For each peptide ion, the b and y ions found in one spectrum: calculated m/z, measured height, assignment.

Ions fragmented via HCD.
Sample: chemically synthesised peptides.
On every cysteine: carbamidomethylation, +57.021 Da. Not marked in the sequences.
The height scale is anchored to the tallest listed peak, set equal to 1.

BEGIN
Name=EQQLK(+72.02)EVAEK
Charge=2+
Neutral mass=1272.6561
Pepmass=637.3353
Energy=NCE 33
#peak_mz;rel_int;Ion
147.11;0.384;y1
258.11;0.208;b2
276.16;0.242;y2
347.19;0.609;y3
386.17;0.101;b3
388.21;0.072;y6(2+)
444.76;0.038;y7(2+)
446.26;0.430;y4
499.25;0.017;b4
575.30;0.725;y5
699.37;0.016;b5
775.42;1.000;y6
888.50;0.646;y7
1016.56;0.415;y8
END

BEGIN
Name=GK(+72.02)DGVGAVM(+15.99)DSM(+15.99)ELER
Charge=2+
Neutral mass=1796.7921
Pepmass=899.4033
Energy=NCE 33
#peak_mz;rel_int;Ion
175.12;1.000;y1
258.14;0.759;b2
304.16;0.215;y2
373.17;0.546;b3
780.36;0.326;y6
895.38;0.248;y7
1042.42;0.290;y8
1269.54;0.779;y11
END

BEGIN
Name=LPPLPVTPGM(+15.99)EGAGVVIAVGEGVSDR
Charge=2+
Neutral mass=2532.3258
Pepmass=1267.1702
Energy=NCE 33
#peak_mz;rel_int;Ion
175.12;0.349;y1
211.14;0.472;b2
308.20;1.000;b3
421.28;0.292;b4
533.27;0.228;y5
617.40;0.109;b6
719.33;0.229;y7
818.40;0.191;y8
889.44;0.300;y9
908.45;0.365;y19(2+)
958.97;0.088;y20(2+)
1002.52;0.214;y10
1057.03;0.091;y22(2+)
1101.59;0.399;y11
1200.66;0.098;y12
1210.63;0.740;y25(2+)
1257.68;0.227;y13
1385.74;0.271;y15
1514.78;0.146;y16
1815.89;0.326;y19
1916.94;0.088;y20
END

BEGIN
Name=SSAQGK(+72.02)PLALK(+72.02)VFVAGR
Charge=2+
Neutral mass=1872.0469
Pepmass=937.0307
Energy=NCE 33
#peak_mz;rel_int;Ion
175.07;0.015;b2
175.12;0.018;y1
232.14;0.020;y2
246.11;0.018;b3
303.18;0.045;y3
374.17;0.039;b4
402.25;0.023;y4
431.19;0.028;b5
549.31;0.054;y5
621.88;0.019;y11(2+)
631.30;0.028;b6
648.38;0.041;y6
721.94;0.009;y12(2+)
728.36;0.003;b7
848.50;0.081;y7
912.48;0.004;b9
961.58;0.067;y8
1025.56;0.003;b10
1032.62;0.092;y9
1145.70;0.028;y10
1242.76;1.000;y11
1442.87;0.038;y12
1499.89;0.120;y13
1627.95;0.005;y14
END

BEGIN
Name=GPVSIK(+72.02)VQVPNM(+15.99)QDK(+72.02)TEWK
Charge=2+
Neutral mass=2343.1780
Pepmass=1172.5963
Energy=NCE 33
#peak_mz;rel_int;Ion
147.11;0.124;y1
155.08;0.173;b2
254.15;0.169;b3
333.19;0.127;y2
341.18;0.174;b4
454.27;0.177;b5
563.28;0.107;y4
654.38;0.090;b6
682.81;0.058;y10(2+)
753.45;0.131;b7
763.40;0.215;y5
878.43;0.109;y6
881.51;0.105;b8
1006.48;0.047;y7
1153.52;0.057;y8
1364.62;1.000;y10
1463.68;0.185;y11
1591.74;0.087;y12
1690.81;0.092;y13
1890.93;0.057;y14
END

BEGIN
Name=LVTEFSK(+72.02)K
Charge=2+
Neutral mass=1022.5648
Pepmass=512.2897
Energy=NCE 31
#peak_mz;rel_int;Ion
147.11;0.084;y1
213.16;0.406;b2
291.17;0.008;y4(2+)
314.21;0.040;b3
347.23;0.125;y2
406.21;0.038;y6(2+)
434.26;0.183;y3
443.25;0.009;b4
455.75;0.001;y7(2+)
581.33;0.427;y4
590.32;0.002;b5
677.35;0.003;b6
710.37;0.153;y5
811.42;1.000;y6
877.47;0.001;b7
910.49;0.089;y7
END